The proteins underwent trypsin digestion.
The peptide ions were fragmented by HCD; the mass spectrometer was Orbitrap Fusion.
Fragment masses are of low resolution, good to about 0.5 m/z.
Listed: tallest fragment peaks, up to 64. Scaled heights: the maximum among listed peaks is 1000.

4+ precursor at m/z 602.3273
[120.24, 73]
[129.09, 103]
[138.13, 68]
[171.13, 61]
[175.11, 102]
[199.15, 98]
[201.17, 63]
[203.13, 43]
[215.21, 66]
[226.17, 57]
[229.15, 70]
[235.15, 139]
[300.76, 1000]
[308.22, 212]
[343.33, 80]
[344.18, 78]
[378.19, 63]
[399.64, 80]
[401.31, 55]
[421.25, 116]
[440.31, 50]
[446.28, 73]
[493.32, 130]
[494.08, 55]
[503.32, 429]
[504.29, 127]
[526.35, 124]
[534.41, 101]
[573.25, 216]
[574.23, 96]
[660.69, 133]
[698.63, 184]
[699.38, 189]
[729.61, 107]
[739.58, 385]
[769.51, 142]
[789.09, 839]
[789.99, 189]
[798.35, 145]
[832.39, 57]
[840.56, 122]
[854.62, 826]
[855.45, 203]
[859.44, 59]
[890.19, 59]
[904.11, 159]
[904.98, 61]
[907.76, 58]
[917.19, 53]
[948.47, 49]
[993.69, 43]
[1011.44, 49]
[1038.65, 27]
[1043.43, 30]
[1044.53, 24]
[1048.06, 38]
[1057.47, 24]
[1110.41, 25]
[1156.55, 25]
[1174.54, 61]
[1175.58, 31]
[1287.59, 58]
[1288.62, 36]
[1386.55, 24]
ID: VAHILYHNPRFEVMVPGGTLR
Match confidence: confident
Formula: C110H172N32O27S; Theoretical neutral mass: 2405.2790 Da; Mass error: +0.4 ppm; Bond coverage: 12 of 20; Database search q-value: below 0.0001; Measured neutral mass: 2405.280 Da; Residues whose order the peaks leave open: V1-A2, Y6-N8, P9-E12, G18-L20
Labelled peaks: b2+ at 171.13, y1+ at 175.11, y6++ at 300.76, b3+ at 308.22, b4+ at 421.25, y4+ at 446.28, b12+++ at 493.32, y5+ at 503.32, y5+ M+1 at 504.29, b13+++ at 526.35, b5+ at 534.41, y7+ at 699.38, b12++ at 739.58, b13++ at 789.09, b14++ at 854.62, b15++ at 904.11, b8+ at 948.47, y17++ at 993.69